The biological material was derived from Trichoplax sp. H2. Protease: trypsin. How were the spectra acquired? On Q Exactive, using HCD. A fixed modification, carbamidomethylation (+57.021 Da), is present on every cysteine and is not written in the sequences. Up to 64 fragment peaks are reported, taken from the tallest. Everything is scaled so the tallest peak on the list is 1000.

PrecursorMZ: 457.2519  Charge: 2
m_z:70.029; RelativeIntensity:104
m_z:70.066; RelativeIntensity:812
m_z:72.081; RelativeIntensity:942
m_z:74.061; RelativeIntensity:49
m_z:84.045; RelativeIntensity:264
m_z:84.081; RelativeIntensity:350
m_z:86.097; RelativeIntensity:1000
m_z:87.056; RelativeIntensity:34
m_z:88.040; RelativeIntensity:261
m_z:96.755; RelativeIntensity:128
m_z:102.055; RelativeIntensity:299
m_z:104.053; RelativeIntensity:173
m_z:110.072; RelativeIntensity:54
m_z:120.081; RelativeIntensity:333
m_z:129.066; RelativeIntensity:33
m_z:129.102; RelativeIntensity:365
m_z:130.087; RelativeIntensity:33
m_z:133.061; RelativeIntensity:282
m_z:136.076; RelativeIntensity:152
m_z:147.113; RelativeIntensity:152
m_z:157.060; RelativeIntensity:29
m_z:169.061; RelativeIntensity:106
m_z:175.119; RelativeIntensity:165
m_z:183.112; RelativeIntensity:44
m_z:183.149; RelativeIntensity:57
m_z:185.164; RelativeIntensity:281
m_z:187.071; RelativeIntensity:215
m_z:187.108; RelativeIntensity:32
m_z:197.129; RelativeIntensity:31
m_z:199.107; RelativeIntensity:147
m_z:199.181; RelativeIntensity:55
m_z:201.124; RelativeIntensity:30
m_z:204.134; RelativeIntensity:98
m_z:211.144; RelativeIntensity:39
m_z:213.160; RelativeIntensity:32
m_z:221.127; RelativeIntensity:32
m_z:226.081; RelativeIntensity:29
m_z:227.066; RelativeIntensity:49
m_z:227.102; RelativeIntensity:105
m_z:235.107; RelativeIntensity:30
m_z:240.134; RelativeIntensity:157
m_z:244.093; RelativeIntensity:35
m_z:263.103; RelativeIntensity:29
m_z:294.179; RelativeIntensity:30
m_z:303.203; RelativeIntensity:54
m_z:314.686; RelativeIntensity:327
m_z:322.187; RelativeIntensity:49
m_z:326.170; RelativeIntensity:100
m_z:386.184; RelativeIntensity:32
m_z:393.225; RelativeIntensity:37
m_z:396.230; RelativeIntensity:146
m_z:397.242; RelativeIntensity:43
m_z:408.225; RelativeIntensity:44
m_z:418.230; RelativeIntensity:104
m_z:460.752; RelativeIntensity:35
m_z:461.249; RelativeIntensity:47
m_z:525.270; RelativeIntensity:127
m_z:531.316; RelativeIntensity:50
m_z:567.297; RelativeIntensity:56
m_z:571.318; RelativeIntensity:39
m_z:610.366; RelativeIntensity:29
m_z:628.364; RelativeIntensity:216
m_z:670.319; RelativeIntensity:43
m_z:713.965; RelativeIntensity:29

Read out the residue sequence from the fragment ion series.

A neutral mass of 912.489 Da follows from the precursor at m/z 457.2519 with charge 2+.

From a start of water plus a proton (19.018), the y ions read from the C-terminal end:
y1 147.113: +128.095 = K
y2 204.134: +57.021 = G
y3 303.203: +99.069 = V
y4 418.230: +115.027 = D
y5 531.316: +113.086 = L/I
y6 628.364: +97.048 = P
Beyond the last y ion, up to the whole peptide (MH+): 285.13 = a gap consistent with E + R, or V + W

These singly charged ions give only part of the sequence: [gap 285.13]PLDVGK. Read L as L or I.

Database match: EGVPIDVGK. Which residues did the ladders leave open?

285.13 Da is EGV, whose residues add up to 285.132.
Peptide mass: 912.492 Da (calculated).

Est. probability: 99%
Fragment annotation: {"imm(P)": 70.066, "imm(V)": 72.081, "imm(E-H2O)": 84.045, "imm(K-NH3)": 84.081, "imm(L/I)": 86.097, "imm(D)": 88.040, "a1": 102.055, "y1-H2O": 129.102, "y1-NH3": 130.087, "y1": 147.113, "b2-H2O": 169.061, "internal-PI-CO": 183.149, "b2": 187.071, "y2-NH3": 187.108, "internal-VP": 197.129, "y2": 204.134, "internal-PI": 211.144, "y3": 303.203, "y6(2+)": 314.686, "internal-PID": 326.170, "y4": 418.230, "y5": 531.316, "y6": 628.364}